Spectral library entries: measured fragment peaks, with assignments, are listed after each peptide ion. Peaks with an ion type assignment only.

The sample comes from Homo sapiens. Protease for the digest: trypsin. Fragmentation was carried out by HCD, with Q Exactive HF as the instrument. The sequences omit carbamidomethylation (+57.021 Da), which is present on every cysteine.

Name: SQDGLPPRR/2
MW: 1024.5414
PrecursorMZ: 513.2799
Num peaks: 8
175.119 70 y1
199.071 12 b2-NH3
216.098 18 b2
263.167 34 y4++
348.219 100 y6++
508.298 34 y4-NH3
525.326 33 y4
793.425 11 y7-NH3
P(correct): 0.99